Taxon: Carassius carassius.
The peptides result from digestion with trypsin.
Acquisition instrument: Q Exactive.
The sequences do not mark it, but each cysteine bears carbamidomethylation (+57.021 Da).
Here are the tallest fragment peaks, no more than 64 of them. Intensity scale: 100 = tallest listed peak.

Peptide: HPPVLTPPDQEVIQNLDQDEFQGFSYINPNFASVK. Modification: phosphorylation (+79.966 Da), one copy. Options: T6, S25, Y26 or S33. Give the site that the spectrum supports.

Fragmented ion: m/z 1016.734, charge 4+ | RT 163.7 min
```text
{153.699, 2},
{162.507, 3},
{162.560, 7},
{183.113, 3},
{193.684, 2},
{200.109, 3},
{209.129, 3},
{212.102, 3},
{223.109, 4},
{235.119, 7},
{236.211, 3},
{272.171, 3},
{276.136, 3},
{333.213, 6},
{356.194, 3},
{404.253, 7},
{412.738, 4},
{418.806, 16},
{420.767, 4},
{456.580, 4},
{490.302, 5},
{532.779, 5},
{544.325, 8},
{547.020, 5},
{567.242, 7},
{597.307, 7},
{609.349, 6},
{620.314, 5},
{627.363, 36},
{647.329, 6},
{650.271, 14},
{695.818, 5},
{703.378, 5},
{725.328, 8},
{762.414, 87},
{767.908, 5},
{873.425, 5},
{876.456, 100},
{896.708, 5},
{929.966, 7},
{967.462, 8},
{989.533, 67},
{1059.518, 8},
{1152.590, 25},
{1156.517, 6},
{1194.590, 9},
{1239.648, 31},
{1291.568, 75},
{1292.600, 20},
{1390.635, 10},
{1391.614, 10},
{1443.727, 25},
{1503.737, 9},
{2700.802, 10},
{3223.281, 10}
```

The site that agrees with y(11) at 1239.648, b(11) at 1291.568 and y(13) at 1443.727 is T6 and not S25. y(10) at 1152.590, y(11) at 1239.648 and b(11) at 1291.568 can be matched with the modification on T6, but not with it on Y26. The assignment to T6 agrees with y(7) at 762.414, y(8) at 876.456 and b(11) at 1291.568, while the assignment to S33 does not. The modification is located at T6, i.e. HPPVLT[+79.9663]PPDQEVIQNLDQDEFQGFSYINPNFASVK.

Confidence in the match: very high
Assigned peaks: 876.456 is y(8); 762.414 is y(7); 1291.568 is b(11); 989.533 is y(9); 627.363 is b(6)-H3PO4; 1239.648 is y(11); 1152.590 is y(10); 1443.727 is y(13); 1390.635 is b(12); 1503.737 is b(13); 544.325 is b(5); 725.328 is b(6); 597.307 is b(11)-H3PO4^2; 567.242 is internal PPDQE; 404.253 is y(4); 929.966 is b(16)^2; 235.119 is b(2); 333.213 is y(3); 532.779 is b(10)-H3PO4^2; 873.425 is b(15)^2; 695.818 is b(12)^2; 703.378 is b(13)-H3PO4^2; 620.314 is y(11)^2; 356.194 is internal IQN; 276.136 is internal FQ; 212.102 is internal NP